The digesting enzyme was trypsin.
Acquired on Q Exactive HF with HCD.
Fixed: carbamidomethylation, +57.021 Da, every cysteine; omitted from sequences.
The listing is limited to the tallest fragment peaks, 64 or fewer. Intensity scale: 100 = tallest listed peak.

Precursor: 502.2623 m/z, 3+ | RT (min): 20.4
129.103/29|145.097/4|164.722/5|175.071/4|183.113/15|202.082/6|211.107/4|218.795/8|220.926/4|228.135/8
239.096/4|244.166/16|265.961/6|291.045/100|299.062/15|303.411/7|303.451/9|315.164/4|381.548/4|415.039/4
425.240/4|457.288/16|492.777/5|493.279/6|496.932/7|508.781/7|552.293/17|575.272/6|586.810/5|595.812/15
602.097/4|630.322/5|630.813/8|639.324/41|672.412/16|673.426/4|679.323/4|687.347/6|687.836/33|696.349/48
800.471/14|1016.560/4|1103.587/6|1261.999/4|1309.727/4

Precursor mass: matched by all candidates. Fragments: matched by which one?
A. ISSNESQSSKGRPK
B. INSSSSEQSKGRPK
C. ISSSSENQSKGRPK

INSSSSEQSKGRPK, listed as B. In terms of matched b and y ions, the counts are 6 for A, 13 for B and 5 for C.

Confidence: secure
Fragment assignments: 129.103 [y_1-H2O]; 175.071 [internal SS]; 202.082 [internal NS]; 211.107 [b_2-NH3]; 228.135 [b_2]; 244.166 [y_2]; 315.164 [b_3]; 457.288 [y_4]; 508.781 [y_9 2+]; 552.293 [y_10 2+]; 586.810 [y_11-H2O 2+]; 595.812 [y_11 2+]; 630.322 [y_12-H2O 2+]; 630.813 [y_12-NH3 2+]; 639.324 [y_12 2+]; 672.412 [y_6]; 687.347 [y_13-H2O 2+]; 687.836 [y_13-NH3 2+]; 696.349 [y_13 2+]; 800.471 [y_7]; 1016.560 [y_9]; 1103.587 [y_10]